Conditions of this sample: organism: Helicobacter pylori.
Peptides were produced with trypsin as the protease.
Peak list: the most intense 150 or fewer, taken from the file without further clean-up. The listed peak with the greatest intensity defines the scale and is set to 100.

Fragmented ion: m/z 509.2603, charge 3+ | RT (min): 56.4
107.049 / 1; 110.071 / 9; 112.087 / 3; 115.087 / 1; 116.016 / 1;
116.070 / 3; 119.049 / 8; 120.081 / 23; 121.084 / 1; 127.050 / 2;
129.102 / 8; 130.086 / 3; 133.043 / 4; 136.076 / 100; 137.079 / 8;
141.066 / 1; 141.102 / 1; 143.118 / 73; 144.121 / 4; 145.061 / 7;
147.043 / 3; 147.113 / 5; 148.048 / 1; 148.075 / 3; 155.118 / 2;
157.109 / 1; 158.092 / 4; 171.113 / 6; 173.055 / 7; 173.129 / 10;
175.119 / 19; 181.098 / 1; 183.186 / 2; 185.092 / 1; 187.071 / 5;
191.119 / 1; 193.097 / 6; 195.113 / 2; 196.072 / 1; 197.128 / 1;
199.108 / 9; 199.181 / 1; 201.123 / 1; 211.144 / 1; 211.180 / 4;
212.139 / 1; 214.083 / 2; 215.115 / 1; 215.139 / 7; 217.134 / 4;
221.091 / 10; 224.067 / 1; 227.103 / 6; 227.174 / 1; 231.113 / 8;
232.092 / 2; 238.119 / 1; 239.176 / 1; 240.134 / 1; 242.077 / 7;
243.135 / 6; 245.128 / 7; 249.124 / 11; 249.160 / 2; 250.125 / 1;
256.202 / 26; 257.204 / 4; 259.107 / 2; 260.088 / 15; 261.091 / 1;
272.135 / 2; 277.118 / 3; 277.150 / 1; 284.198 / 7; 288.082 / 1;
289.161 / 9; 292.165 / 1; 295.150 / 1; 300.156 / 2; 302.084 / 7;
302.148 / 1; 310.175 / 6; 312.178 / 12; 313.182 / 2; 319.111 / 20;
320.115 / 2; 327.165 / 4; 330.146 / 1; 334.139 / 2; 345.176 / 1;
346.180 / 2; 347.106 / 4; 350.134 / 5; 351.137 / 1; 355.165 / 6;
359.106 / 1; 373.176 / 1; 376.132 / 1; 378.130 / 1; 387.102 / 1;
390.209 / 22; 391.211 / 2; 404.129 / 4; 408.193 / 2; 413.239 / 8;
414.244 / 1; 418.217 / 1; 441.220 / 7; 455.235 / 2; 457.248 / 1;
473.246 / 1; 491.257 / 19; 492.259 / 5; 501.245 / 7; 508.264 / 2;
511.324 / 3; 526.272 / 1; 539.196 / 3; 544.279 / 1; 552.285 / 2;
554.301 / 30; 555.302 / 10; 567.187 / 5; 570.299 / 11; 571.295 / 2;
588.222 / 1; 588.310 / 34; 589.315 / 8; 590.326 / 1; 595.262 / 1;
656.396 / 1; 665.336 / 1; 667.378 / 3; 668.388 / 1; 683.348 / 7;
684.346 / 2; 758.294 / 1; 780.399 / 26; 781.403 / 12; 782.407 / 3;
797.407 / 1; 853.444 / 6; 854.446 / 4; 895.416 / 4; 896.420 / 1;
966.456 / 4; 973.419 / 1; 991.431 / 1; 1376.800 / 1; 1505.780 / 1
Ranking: {"[+57.0215]-IIEFADPEIEHR": "90%"}
Mods: carbamidomethylation on the N-terminus
Molecular formula: C68H104N18O22
Calculated mass: 1524.7573 Da
Bond coverage: 10 of 11
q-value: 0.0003
Species: Helicobacter pylori
Observed mass: 1524.759 Da
Residues the ladder does not order: A5-D6
Peak assignments: 110.071 imm. H, 112.087 imm. R-NH3, 120.081 imm. F, 121.084 imm. F isotope, 143.118 a1, 144.121 a1 isotope, 157.109 y1-H2O, 158.092 y1-NH3, 171.113 b1, 175.119 y1, 256.202 a2, 257.204 a2 isotope, 284.198 b2, 295.150 y2-NH3, 312.178 y2, 313.182 y2 isotope, 334.139 int FAD, 413.239 b3, 414.244 b3 isotope, 441.220 y3, 554.301 y4, 555.302 y4 isotope, 665.336 y5-H2O, 683.348 y5, 684.346 y5 isotope, 780.399 y6, 781.403 y6 isotope, 782.407 y6 2nd isotope, 966.456 y8